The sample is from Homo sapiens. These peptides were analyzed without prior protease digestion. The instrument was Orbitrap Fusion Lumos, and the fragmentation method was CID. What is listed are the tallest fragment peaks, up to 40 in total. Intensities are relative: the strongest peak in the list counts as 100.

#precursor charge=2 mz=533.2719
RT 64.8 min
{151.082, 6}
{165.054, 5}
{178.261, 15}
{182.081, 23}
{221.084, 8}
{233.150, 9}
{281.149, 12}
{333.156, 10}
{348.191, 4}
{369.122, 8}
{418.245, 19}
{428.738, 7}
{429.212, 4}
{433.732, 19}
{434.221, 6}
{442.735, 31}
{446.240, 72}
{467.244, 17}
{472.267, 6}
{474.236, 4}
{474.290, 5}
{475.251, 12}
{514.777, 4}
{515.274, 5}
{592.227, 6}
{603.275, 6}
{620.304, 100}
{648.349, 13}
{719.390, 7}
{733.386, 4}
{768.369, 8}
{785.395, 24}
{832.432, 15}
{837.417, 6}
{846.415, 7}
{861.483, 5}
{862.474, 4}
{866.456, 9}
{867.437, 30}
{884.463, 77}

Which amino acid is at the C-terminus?
Tyrosine [Y].

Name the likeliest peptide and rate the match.
1. FANLPNQVY	99%

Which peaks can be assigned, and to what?
| m/z | ion |
|---|---|
| 620.304 | y5 |
| 884.463 | b8 |
| 446.240 | b4 |
| 867.437 | b8-NH3 |
| 785.395 | b7 |
| 182.081 | y1 |
| 418.245 | a4 |
| 281.149 | y2 |
| 333.156 | b3 |
| 866.456 | b8-H2O |
| 768.369 | b7-NH3 |
| 603.275 | y5-NH3 |
| 429.212 | b4-NH3 |
| 733.386 | y6 |